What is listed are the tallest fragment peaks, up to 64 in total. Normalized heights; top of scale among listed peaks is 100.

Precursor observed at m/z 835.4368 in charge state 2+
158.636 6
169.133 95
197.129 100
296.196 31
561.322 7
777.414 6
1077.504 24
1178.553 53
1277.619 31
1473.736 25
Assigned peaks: 561.322 is y5, 1077.504 is y10, 1178.553 is y11 +T, 1277.619 is y12 +V, 1473.736 is y14 +PV, 197.129 is b2 +PV, 169.133 is a2, 296.196 is int(VPV)
Likeliest peptide: PVPVVTGQDSEVESVK - 90%
PTMs: none
Bond coverage: 5 of 15
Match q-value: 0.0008
Measured neutral mass: 1668.859 Da
Order not shown by the fragments: P1-V2, P3-V4, G7-E11, V12-K16

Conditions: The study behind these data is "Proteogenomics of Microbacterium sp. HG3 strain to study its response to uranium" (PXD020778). Derived from Microbacterium sp. Recorded for this sample: strain: HG3. Digestion was done with trypsin. Data were collected on Q Exactive HF.